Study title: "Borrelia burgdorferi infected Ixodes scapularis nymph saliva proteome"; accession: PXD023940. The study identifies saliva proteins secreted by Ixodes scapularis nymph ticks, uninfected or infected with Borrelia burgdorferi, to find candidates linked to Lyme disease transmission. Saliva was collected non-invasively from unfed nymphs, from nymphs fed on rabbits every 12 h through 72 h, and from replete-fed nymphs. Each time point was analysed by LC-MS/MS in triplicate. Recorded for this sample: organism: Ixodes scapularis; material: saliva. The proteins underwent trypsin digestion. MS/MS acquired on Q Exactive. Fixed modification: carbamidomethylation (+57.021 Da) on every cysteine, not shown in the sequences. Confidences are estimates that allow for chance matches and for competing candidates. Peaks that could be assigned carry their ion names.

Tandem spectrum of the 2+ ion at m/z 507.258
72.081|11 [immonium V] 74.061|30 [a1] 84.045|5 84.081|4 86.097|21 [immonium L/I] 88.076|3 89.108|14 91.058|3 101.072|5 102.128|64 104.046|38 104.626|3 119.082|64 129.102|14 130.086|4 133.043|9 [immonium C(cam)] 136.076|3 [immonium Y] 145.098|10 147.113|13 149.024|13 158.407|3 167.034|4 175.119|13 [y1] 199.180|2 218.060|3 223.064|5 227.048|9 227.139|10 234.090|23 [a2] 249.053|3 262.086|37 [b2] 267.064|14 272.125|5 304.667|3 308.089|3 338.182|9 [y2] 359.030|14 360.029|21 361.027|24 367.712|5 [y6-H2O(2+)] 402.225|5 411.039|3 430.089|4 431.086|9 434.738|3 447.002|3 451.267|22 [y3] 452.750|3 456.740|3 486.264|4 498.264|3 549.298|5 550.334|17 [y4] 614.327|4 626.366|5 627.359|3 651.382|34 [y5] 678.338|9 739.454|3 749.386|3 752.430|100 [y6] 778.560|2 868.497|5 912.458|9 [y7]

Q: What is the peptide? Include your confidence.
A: TCTTVIYR 99%

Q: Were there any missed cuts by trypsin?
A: No site was missed.

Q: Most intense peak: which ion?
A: What appears at m/z 752.430 is y6, namely the last 6 residues (TTVIYR), charge 1+.

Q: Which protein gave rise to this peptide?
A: Salivary cystatin-L2 (IscW_ISCW018602, B7PKZ1, Ixodes scapularis), residues 109 to 116.

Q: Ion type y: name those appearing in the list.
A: y1, y2, y3, y4, y5, y6 and y7.